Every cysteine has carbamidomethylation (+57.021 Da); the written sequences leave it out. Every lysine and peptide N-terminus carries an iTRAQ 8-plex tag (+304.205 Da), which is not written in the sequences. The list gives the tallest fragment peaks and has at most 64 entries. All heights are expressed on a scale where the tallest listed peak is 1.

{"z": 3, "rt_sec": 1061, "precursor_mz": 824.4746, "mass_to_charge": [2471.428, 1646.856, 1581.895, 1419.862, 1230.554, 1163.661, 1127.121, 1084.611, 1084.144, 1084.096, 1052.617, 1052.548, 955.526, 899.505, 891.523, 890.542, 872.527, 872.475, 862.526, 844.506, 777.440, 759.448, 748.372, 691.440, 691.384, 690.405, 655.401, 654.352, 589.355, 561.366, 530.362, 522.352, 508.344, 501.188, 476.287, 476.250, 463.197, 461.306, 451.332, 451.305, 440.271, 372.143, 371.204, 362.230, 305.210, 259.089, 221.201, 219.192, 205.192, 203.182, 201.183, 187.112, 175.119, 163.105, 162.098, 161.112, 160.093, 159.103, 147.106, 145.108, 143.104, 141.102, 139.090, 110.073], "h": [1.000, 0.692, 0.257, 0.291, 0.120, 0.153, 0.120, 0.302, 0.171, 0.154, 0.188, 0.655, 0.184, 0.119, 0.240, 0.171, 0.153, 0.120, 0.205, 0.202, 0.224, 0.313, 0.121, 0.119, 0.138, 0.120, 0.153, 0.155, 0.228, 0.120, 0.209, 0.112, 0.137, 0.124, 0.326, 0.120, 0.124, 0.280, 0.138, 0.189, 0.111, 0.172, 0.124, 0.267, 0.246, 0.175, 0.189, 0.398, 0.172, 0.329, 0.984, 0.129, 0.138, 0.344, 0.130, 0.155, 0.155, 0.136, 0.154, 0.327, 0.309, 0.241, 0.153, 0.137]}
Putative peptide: GNLTSLPKPGGGEFGK, 99%
Elemental formula: C90[13C]21H183N28[15N]3O31
Monoisotopic mass: 2470.4312 Da
Error: -11.8 ppm
Matched intensity: 33%
Backbone bonds with an ion: 10 of 15
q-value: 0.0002
Order taken from the database: N2-L3, P7-K8, G15-K16
Interpreted peaks:
- 305.21: cleaved tag
- 362.23: b1
- 508.34: y2
- 561.37: a3
- 589.36: b3
- 655.40: y3
- 690.41: b4
- 777.44: b5
- 844.51: b12^2
- 862.53: a6
- 872.53: b6-18
- 890.54: b6
- 891.52: y12^2
- 955.53: y7
- 1052.55: y8
- 1419.86: b8
- 1581.90: y10
- 2471.43: precursor

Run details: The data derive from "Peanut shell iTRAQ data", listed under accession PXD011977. Species: Arachis hypogaea. The proteins underwent trypsin digestion. Spectra were acquired on TripleTOF 5600.